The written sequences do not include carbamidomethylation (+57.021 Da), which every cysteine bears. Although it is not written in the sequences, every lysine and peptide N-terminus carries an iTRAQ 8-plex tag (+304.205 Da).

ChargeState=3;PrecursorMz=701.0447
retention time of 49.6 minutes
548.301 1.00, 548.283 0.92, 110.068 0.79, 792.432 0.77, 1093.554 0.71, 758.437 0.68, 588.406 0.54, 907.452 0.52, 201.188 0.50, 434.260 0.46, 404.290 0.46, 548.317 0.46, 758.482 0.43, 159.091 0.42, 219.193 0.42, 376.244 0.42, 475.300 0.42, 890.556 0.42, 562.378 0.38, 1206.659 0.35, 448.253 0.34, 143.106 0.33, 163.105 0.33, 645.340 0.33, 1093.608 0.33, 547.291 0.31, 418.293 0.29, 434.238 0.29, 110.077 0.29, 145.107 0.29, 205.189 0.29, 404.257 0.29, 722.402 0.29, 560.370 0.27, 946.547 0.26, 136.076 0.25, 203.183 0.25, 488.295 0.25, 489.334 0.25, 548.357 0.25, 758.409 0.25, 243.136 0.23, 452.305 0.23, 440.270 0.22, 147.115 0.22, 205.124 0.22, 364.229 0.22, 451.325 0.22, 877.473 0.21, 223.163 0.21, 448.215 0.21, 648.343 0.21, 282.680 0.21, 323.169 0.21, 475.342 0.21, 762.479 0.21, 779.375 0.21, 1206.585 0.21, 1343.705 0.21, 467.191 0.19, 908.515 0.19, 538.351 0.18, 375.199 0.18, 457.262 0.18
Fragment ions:
mz,ion
548.301,b2
110.068,imm H
792.432,y7
1093.554,y9
758.437,b4
907.452,y8
434.260,b1
159.091,imm W
448.253,b5^2
645.340,b3
877.473,b5-H2O
1343.705,y11
Potential peptides:
- ENPIHIWDAFTGQLR: 99%
Mods: only the fixed ones; Chemical formula: C89[13C]7H145N26[15N]O26; Calculated mass: 2100.1059 Da; Precursor mass error: +3.0 ppm; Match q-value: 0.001; Source protein: Telomerase Cajal body protein 1 (WRAP53, A0ABI7Z2Q3); Protein's organism: Felis catus

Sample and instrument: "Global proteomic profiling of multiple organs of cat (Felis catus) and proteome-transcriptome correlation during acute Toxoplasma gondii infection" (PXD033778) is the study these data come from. This one is from Felis catus. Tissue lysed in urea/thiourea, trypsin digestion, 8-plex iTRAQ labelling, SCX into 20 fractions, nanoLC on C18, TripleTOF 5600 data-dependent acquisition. Recorded for this sample: time: 7 days post-infection. For digestion, trypsin was used. Acquired on TripleTOF 5600.